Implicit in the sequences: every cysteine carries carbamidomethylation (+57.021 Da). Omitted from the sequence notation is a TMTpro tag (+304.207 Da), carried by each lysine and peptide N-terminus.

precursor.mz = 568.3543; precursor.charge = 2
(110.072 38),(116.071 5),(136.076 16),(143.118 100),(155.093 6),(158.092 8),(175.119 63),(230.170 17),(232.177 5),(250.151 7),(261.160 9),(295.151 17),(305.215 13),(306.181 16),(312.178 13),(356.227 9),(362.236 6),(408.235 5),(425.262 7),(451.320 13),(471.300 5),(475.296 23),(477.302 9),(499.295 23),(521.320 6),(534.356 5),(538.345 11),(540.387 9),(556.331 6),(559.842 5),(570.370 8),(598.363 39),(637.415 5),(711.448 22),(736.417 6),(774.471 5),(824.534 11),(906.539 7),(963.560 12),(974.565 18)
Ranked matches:
1) GHVLLHR, 99%
Molecular formula: C45[13C]7H87N15[15N]2O11
Calculated monoisotopic mass: 1134.6947 Da
Intensity explained: 52%
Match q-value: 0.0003
Protein match: N(G),N(G)-dimethylarginine dimethylaminohydrolase 1 (DDAH1, O94760)
Position in protein: 231-237
Measured neutral mass: 1134.694 Da
Order taken from the database: none
Fragment annotation:
y1 175.119
b3 598.363
imm H 110.072
b2 499.295
b4 711.448
y2-NH3 295.151
tag ion 305.215
y2 312.178
b5 824.534
y4 538.345
b4++ 356.227
a3 570.370
y1-NH3 158.092
y3 425.262
y4-NH3 521.320
b1 362.236
y3-NH3 408.235
y6 774.471
precursor-NH3++ 559.842
a2 471.300
y5 637.415

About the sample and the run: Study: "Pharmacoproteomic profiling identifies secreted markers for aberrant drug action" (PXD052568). The sample comes from Homo sapiens. The study profiled the effects of 46 drugs and 8 tool compounds with different levels of liver-injury concern on the secretome of HepaRG hepatocyte-like cells, using TMT-based proteomics. Intracellular thermal proteome profiling was used to link dysregulated mechanisms to extracellular markers. Conditions of this sample: strain: HepaRG. Enzyme used for proteolysis: trypsin.